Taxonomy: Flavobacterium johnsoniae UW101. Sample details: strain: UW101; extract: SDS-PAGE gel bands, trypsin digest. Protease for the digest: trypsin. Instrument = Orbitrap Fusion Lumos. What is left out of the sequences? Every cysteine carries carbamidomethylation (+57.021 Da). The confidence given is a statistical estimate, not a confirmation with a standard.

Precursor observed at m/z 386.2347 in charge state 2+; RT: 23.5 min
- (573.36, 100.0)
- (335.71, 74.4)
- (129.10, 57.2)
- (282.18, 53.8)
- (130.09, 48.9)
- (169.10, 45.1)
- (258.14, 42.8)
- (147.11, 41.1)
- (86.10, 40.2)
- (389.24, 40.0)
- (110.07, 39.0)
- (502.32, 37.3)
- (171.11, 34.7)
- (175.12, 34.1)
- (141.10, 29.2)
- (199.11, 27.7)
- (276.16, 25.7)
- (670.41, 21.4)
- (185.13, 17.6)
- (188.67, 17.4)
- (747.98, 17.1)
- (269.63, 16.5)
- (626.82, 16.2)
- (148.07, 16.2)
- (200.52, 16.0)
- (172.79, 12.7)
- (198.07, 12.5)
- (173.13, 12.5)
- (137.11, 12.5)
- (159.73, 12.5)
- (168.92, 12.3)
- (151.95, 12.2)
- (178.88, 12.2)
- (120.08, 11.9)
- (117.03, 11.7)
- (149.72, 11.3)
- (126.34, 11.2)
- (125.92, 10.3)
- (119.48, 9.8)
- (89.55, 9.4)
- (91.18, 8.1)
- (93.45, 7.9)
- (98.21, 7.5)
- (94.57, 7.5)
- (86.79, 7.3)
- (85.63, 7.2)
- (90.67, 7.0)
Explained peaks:
* 147.11 = y1
* 276.16 = y2
* 389.24 = y3
* 502.32 = y4
* 573.36 = y5
* 670.41 = y6
* 335.71 = y6^2+
* 199.11 = b2
* 129.10 = y1-H2O
* 130.09 = y1-NH3
* 258.14 = y2-H2O
* 171.11 = a2
* 141.10 = int PA-CO
* 169.10 = int PA
* 185.13 = int AI
* 282.18 = int PAI
* 86.10 = imm(L/I)
Call: TPAILEK [99%]
Mods: none | Calculated mass: 770.4538 Da | Precursor mass error: +1.3 ppm | Intensity explained: 65% | Cleavages seen: 6 of 6 | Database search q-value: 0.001 | Source protein: Phospholipase/Carboxylesterase (Fjoh_2447, A5FH45) | Protein positions: 178-184 | Organism: Flavobacterium johnsoniae | Order taken from the database: none